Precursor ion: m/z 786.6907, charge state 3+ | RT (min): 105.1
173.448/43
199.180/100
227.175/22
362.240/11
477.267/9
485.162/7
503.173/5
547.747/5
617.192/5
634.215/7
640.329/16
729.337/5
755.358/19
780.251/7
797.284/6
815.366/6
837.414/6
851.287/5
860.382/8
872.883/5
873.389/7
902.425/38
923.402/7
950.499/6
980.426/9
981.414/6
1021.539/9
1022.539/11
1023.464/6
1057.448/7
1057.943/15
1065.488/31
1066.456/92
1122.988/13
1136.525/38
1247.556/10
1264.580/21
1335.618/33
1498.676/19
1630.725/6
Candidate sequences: {"IIGDNTDMYAQAYFDYDSKK": "99%"}
PTMs: none | Chemical formula: C105H152N24O36S | Theoretical neutral mass: 2357.0522 Da | Error: -0.8 ppm | Backbone bonds with an ion: 16 of 19 | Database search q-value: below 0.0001 | Neutral mass: 2357.050 Da | Residues whose order the peaks leave open: G3-D4, S18-K20
Fragment annotation: 199.180 is a(2)+; 227.175 is b(2)+; 362.240 is y(3)+; 477.267 is y(4)+; 640.329 is y(5)+; 729.337 is b(7)+; 755.358 is y(6)+; 815.366 is y(13)++; 860.382 is b(8)+; 872.883 is y(14)++; 873.389 is y(14)++ iso1; 902.425 is y(7)+; 923.402 is y(15)++; 980.426 is y(16)++; 1057.448 is y(18)-H2O++; 1057.943 is y(18)-NH3++; 1065.488 is y(8)+; 1066.456 is y(18)++; 1122.988 is y(19)++; 1136.525 is y(9)+; 1247.556 is y(10)-NH3+; 1264.580 is y(10)+; 1335.618 is y(11)+; 1498.676 is y(12)+

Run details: Peptides were produced with trypsin as the protease. The peptides were measured on Orbitrap Fusion.